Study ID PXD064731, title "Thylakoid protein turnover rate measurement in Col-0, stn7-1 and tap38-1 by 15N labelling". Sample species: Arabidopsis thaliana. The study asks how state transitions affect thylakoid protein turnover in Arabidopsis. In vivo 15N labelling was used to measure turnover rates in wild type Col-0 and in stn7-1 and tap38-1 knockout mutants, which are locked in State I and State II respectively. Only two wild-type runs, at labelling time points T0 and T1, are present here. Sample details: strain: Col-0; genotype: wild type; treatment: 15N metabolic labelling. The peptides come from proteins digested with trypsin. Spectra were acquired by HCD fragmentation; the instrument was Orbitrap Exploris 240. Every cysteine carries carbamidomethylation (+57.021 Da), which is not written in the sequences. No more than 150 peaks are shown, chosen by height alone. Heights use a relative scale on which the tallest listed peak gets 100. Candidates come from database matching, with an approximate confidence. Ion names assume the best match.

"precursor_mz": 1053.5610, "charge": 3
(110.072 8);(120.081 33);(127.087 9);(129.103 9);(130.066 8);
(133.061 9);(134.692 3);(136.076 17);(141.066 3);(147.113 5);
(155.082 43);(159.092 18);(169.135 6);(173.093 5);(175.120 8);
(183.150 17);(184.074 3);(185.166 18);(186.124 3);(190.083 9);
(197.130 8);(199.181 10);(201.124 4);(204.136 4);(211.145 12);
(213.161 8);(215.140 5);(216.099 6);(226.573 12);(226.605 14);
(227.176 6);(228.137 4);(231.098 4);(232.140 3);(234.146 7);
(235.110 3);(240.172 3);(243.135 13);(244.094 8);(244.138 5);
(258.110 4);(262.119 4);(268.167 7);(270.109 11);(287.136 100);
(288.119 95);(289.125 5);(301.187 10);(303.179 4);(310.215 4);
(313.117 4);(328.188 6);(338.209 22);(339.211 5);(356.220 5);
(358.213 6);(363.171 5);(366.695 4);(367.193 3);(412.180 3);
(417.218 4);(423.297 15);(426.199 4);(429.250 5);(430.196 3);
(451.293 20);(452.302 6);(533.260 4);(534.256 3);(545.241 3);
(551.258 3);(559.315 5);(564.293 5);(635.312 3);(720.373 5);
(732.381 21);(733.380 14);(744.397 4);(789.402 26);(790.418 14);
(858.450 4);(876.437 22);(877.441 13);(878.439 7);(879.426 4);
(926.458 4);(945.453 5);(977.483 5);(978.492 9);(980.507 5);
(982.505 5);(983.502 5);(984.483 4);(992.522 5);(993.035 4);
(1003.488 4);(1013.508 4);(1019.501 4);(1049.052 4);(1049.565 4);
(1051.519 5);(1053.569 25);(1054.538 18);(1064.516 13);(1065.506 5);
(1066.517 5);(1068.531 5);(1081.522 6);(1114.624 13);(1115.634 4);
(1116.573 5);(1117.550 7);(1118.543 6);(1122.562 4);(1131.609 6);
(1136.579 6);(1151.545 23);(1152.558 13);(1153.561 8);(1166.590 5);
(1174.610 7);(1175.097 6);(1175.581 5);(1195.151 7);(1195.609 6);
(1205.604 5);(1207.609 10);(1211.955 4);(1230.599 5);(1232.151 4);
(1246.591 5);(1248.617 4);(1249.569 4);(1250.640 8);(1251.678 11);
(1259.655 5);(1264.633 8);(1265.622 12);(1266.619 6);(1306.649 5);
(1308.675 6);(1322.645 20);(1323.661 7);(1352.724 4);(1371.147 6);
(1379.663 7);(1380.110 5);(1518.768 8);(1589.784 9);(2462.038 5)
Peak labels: {"147.113": "y1+ +K", "234.146": "y2+ +S", "1114.624": "y10+", "1251.678": "y11+ +H", "992.522": "y17++", "1049.052": "y18++ +L", "1195.151": "y20++ +EY", "1308.675": "y22++ +VQ", "213.161": "b2+ +IV", "328.188": "b3+ +D", "1175.581": "b10+", "1306.649": "b22++", "129.103": "y1-H2O+", "1250.640": "y21-NH3++", "185.166": "a2+", "110.072": "immonium H", "120.081": "immonium F", "136.076": "immonium Y", "1115.634": "y10+ 13C"}
Leading candidate: IVDQSVQEYLTEFLELHPDILESIISK - 0.90
Mods: none
Chemical formula: C144H228N32O47
Intensity explained: 13%
Bonds covered: 11 of 26
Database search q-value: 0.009